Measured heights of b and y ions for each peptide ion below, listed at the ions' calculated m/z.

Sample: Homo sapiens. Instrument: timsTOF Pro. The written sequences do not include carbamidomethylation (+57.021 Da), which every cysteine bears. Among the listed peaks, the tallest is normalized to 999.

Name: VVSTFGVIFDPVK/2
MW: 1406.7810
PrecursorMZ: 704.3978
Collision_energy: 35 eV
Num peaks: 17
199.144 291 b2+
246.181 218 y2+
286.176 320 b3+
343.234 979 y3+
387.224 279 b4+
458.261 315 y4+
534.292 388 b5+
591.314 174 b6+
605.329 959 y5+
690.382 469 b7+
718.413 595 y6+
817.482 449 y7+
874.503 999 y8+
1021.572 255 y9+
1122.619 44 y10+
1209.651 392 y11+
1308.720 97 y12+

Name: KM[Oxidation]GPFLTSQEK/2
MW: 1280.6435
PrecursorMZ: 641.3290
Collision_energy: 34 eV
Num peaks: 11
491.246 831 y4+
577.280 420 b5+
592.294 999 y5+
690.364 201 b6+
705.378 700 y6+
791.412 187 b7+
852.446 285 y7+
949.499 56 y8+
1006.503 229 b9+
1006.520 149 y9+
1135.545 126 b10+

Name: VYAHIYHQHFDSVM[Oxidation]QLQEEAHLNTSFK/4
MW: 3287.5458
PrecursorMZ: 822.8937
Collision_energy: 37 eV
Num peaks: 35
263.139 632 b2+
294.181 658 y2+
334.176 470 b3+
381.213 580 y3+
423.727 102 y7++
459.246 589 y8++
471.235 393 b4+
482.261 529 y4+
506.754 324 b8++
523.767 897 y9++
575.283 999 b9++
584.319 658 b5+
588.288 299 y10++
596.304 393 y5+
648.817 495 b10++
652.318 598 y11++
706.331 265 b11++
708.859 666 y12++
709.388 504 y6+
747.382 726 b6+
749.847 401 b12++
772.889 393 y13++
799.381 333 b13++
846.447 401 y7+
872.899 956 b14++
917.484 299 y8+
936.928 230 b15++
993.470 359 b16++
1012.500 444 b8+
1046.526 504 y9+
1070.504 324 y18++
1139.034 376 y19++
1175.569 478 y10+
1303.628 359 y11+
1597.755 222 b13+

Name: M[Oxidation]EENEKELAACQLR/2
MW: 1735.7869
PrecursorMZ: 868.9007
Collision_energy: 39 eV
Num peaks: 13
277.085 526 b2+
406.128 473 b3+
520.171 333 b4+
576.292 709 y4+
647.329 591 y5+
649.213 999 b5+
718.366 763 y6+
777.308 601 b6+
831.451 301 y7+
960.493 107 y8+
1019.435 526 b8+
1088.588 591 y9+
1331.674 311 y11+

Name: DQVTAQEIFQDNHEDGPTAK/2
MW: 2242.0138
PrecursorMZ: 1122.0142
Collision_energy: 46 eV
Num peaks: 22
244.093 759 b2+
343.161 386 b3+
416.250 626 y4+
444.209 453 b4+
473.272 806 y5+
515.246 446 b5+
588.299 346 y6+
643.305 393 b6+
717.341 413 y7+
772.347 999 b7+
854.400 593 y8+
885.431 480 b8+
968.443 320 y9+
1032.500 360 b9+
1083.470 306 y10+
1160.558 146 b10+
1211.529 300 y11+
1275.585 87 b11+
1358.597 153 y12+
1471.681 133 y13+
1600.724 67 y14+
1655.730 320 b14+